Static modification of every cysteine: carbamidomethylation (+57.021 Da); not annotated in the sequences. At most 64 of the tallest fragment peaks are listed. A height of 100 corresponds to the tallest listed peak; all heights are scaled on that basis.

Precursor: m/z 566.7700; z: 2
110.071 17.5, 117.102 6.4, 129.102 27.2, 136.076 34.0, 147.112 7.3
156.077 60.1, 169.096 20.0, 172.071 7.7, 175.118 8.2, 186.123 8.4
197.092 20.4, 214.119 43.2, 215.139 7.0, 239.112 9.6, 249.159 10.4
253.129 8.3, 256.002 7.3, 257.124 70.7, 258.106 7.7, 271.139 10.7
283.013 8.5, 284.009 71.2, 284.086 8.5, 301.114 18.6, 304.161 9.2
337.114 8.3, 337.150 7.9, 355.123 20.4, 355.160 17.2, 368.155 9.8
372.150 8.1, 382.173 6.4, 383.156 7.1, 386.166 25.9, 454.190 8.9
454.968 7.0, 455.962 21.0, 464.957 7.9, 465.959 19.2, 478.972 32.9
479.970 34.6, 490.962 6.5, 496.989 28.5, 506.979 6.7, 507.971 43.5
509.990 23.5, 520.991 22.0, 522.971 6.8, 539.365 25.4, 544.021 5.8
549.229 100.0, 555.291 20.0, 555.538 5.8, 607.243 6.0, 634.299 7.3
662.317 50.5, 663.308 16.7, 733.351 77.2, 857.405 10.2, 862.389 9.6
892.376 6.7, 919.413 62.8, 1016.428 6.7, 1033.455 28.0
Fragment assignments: 156.077 y_1+ +H, 257.124 y_2+ +T, 386.166 y_3+ +E, 549.229 y_4+ +Y, 662.317 y_5+ +I, 733.351 y_6+ +A, 862.389 y_7+ +E, 919.413 y_8+ +G, 1033.455 y_9+ +N, 214.119 b_2+ +VN, 271.139 b_3+ +G, 239.112 y_2-H2O+, 368.155 y_3-H2O+, 1016.428 y_9-NH3+, 197.092 b_2-NH3+, 253.129 b_3-H2O+, 382.173 b_4-H2O+, 383.156 b_4-NH3+, 454.190 b_5-NH3+, 186.123 a_2+, 172.071 int. NG, 258.106 int. GEA, 301.114 int. NGE, 372.150 int. NGEA, 110.071 Imm-H, 136.076 Imm-Y
ID: VNGEAIYETH
Match probability: 99%
Alternatives: none close
Formula: C49H73N13O18
Monoisotopic mass: 1131.5197 Da
Intensity explained: 54%
Cleavages seen: 9 of 9
From protein: Plasma alpha-L-fucosidase (FUCA2, Q9BTY2)
Residues: 362-371
Species: Homo sapiens
Measured neutral mass: 1131.525 Da
Residues whose order the peaks leave open: none

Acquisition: Derived from Homo sapiens. The fragmentation method was HCD.